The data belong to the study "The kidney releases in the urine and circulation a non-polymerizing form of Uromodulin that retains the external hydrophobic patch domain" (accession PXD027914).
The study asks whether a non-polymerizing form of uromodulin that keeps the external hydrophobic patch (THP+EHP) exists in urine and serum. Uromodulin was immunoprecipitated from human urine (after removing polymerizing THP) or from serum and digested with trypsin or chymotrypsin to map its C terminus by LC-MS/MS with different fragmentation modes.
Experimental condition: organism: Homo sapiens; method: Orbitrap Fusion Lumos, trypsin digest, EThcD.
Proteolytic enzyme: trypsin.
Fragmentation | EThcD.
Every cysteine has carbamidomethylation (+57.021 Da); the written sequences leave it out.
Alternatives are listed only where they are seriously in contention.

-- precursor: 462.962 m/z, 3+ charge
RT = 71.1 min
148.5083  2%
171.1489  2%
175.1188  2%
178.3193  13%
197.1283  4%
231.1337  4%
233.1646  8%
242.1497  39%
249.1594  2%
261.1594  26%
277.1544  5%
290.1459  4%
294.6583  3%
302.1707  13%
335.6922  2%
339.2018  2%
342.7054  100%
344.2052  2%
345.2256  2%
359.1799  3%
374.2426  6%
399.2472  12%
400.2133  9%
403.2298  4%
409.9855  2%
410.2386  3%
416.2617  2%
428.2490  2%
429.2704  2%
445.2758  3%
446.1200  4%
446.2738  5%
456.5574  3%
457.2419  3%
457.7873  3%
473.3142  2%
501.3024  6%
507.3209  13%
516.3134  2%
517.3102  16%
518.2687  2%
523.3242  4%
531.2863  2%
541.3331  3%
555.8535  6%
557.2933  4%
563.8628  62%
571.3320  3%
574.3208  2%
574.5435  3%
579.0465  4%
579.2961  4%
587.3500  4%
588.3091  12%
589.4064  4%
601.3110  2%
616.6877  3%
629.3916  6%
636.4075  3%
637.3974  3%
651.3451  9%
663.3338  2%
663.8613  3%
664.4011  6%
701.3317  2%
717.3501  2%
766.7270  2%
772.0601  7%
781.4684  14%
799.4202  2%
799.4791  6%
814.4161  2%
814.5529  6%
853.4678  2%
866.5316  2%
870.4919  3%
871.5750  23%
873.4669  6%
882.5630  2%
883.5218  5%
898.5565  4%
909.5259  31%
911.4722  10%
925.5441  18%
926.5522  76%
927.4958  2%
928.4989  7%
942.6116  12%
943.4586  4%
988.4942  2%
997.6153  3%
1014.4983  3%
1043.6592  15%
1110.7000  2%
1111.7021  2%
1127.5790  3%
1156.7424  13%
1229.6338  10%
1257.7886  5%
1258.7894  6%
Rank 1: LFIVVKPGATLTK, probability 0.75; IFIVVKPGATLTK, probability 0.25
Neutral mass: 1385.864 Da
Peaks accounted for, taking the likeliest candidate:
344.2052 y7²⁺
457.7873 y9²⁺
507.3209 y10²⁺
563.8628 y11²⁺
637.3974 y12²⁺
345.2256 z3
446.2738 z4
517.3102 z5
799.4791 z8
997.6153 z10
1110.7000 z11
555.8535 z11²⁺
261.1594 b2
374.2426 b3
473.3142 b4
589.4064 c5
814.5529 c7
871.5750 c8
942.6116 c9
1043.6592 c10
1156.7424 c11
1257.7886 c12
231.1337 y2-NH3
335.6922 y7-NH3²⁺
399.2472 y8-H2O²⁺
1111.7021 z11+H
233.1646 a2
1258.7894 c12 isotope
Probably mixed in: AGLPALLDR, 2+, precursor 463.28. Ions: y1 175.1188, b3 242.1497, y2 290.1459, b4 339.2018, y3 403.2298, b5 410.2386, y4 516.3134, b6 523.3242, y5 587.3500, b7 636.4075